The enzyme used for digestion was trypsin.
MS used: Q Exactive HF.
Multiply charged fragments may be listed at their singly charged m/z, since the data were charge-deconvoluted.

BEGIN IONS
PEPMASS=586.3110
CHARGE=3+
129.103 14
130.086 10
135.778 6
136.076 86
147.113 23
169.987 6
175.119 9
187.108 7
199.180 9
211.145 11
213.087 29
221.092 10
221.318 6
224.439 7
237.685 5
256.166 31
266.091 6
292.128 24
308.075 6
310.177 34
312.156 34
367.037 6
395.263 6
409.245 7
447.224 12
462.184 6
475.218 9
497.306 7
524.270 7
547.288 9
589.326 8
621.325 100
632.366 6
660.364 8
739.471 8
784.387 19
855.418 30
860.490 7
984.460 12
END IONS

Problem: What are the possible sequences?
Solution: AALIYGALEAYPDVYK - confident, 99%

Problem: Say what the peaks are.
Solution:
ion	m/z
y1-H2O	129.103
y1-NH3	130.086
immonium Y	136.076
y1	147.113
int(PD)	213.087
int(YG)	221.092
b3	256.166
int(YGA)	292.128
y2	310.177
int(PDV)	312.156
y3	409.245
int(YPDV)	475.218
y4	524.270
b6	589.326
y5	621.325
b7	660.364
y6	784.387
y7	855.418
y8	984.460

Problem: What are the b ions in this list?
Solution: b3, b6 and b7.

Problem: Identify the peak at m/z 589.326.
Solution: Ion b6 is the peak at m/z 589.326: the first 6 residues (AALIYG), charge 1+.

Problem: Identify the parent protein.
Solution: phosphoserine transaminase (VDGE_08382, A0A444RP00), residues 340 to 355 (not unique: other genes encoding it, 1).

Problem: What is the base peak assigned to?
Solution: The ion y5 gives the peak at m/z 621.325; it corresponds to the last 5 residues (PDVYK), charge 1+.